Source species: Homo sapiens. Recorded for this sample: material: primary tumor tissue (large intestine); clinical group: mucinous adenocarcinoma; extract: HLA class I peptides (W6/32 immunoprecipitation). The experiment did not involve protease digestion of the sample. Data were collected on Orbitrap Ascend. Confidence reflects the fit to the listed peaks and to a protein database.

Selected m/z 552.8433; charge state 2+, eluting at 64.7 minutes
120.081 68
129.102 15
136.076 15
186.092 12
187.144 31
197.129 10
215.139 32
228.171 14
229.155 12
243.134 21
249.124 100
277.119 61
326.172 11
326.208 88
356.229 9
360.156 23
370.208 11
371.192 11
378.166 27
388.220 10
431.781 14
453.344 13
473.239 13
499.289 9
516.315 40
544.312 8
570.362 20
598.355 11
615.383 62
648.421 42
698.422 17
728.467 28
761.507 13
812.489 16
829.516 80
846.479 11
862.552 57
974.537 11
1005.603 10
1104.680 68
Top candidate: LETIFVRKV
Match probability: 90%
Could also be: n/a
Calculated mass: 1103.6703 Da
Explained intensity: 31%
Bonds covered: 3 of 8
From protein: Autophagy-related protein 13 (ATG13, O75143)
Location: 366-374
Species: Homo sapiens
Observed mass: 1103.672 Da
Order not fixed by the main ion series: L1-E2, F5-V9
Matched peaks: 120.08 [imm. F]; 215.14 [a2]; 228.17 [y2-H2O]; 229.16 [y2-NH3]; 243.13 [b2]; 326.17 [b3-H2O]; 431.78 [y7^2+]; 648.42 [y5]; 761.51 [y6]; 862.55 [y7]; 1104.68 [prec]
Further peaks fit a co-eluting peptide: FETIVKQQI, charge 2, m/z 553.32; its peaks: 277.12 [b2]; 378.17 [b3]; 388.22 [y3]; 516.32 [y4]; 615.38 [y5]; 728.47 [y6]; 829.52 [y7]; 846.48 [b7]; 974.54 [b8]